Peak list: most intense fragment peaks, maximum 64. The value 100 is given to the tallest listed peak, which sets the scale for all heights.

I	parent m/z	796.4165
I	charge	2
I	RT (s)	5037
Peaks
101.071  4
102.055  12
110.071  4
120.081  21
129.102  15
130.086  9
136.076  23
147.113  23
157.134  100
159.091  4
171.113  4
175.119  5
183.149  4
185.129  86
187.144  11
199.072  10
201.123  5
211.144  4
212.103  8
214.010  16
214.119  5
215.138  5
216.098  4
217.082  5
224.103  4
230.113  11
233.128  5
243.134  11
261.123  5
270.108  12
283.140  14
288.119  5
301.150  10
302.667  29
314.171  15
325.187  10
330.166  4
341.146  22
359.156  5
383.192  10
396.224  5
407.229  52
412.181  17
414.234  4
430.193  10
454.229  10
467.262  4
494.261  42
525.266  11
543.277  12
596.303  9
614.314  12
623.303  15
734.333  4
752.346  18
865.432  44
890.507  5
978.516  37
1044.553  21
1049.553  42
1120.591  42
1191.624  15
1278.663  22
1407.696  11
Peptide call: ALESAAAILEESPYK
Estimated confidence: 0.99
Also possible: none found
PTMs: none | Elemental formula: C71H114N16O25 | Error: +2.7 ppm | Backbone bonds with an ion: 12 of 14 | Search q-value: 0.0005 | Stretches of unproven order: A1-L2, P13-Y14
Interpreted peaks: 102.055 (imm(E)) | 129.102 (y_1-H2O) | 130.086 (y_1-NH3) | 136.076 (imm(Y)) | 147.113 (y_1) | 157.134 (a_2) | 185.129 (b_2) | 199.072 (internal ES-H2O) | 212.103 (internal SAA-H2O) | 214.119 (internal AAA) | 215.138 (internal LE-CO) | 217.082 (internal ES) | 230.113 (internal SAA) | 233.128 (internal PY-CO) | 243.134 (internal LE) | 261.123 (internal PY) | 270.108 (internal ESA-H2O) | 288.119 (internal ESA) | 301.150 (internal SAAA) | 314.171 (b_3) | 330.166 (internal LES) | 359.156 (internal ESAA) | 383.192 (b_4-H2O) | 407.229 (y_3) | 454.229 (b_5-H2O) | 494.261 (y_4) | 525.266 (b_6-H2O) | 543.277 (b_6) | 596.303 (b_7-H2O) | 614.314 (b_7) | 623.303 (y_5) | 734.333 (y_6-H2O) | 752.346 (y_6) | 865.432 (y_7) | 978.516 (y_8) | 1049.553 (y_9) | 1120.591 (y_10) | 1191.624 (y_11) | 1278.663 (y_12) | 1407.696 (y_13)

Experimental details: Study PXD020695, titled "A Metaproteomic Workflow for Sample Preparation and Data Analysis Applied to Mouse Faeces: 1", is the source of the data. Sample details: organism: mouse gut metagenome; material: faeces. Enzyme used for proteolysis: trypsin. Instrument = Q Exactive HF; fragmentation = HCD.